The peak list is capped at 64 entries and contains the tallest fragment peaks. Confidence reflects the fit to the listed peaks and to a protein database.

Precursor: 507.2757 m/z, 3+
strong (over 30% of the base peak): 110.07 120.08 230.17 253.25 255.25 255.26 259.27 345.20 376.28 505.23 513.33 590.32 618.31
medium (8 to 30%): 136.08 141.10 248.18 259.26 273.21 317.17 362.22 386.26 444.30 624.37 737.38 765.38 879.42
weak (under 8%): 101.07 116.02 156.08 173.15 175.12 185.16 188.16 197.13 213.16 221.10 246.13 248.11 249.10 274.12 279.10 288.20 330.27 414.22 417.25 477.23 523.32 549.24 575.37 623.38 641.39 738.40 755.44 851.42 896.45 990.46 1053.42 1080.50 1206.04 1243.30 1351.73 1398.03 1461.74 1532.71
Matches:
1. (+229.16)-N(+0.98)C(+57.02)LFNQHK(+229.16), confident, 99%
Formula: C61[13C]8H108N16[15N]2O18S | Mass error: +2.2 ppm | Bonds covered: 7 of 7 | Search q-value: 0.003 | Source protein: Uncharacterized protein (MGAL_10B079475, A0A8B6GZT6) | Position in protein: 299-306 | Organism: Mytilus galloprovincialis | Order not shown by the fragments: none
What each peak is:
376.28 → y1
513.33 → y2
641.39 → y3
755.44 → y4
345.20 → b1
505.23 → b2
618.31 → b3
765.38 → b4
879.42 → b5
623.38 → y3-H2O
624.37 → y3-NH3
738.40 → y4-NH3
990.46 → b6-NH3
477.23 → a2
590.32 → a3
737.38 → a4
851.42 → a5
246.13 → C(+57.02)L-CO internal
274.12 → C(+57.02)L internal
101.07 → immonium Q
110.07 → immonium H
120.08 → immonium F
230.17 → whole tag

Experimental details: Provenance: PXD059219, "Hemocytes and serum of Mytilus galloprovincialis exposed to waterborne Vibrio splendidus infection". Sample species: Mytilus galloprovincialis. Hemolymph pools centrifuged into hemocytes and serum; urea/thiourea/CHAPS lysis, acetone precipitation, TCEP/IAA, trypsin digestion; TMT-10plex labelling (5 control, 5 infected), high-pH reversed-phase fractionation into 8 fractions; nanoLC-MS/MS on LTQ-Orbitrap Elite. Sample conditions: run type: fraction series; material: hemocytes; tmt mix: 5 control and 5 Vibrio splendidus infected pools; fraction: high pH fraction 5. Protease for the digest: trypsin. Acquisition instrument: LTQ Orbitrap Elite.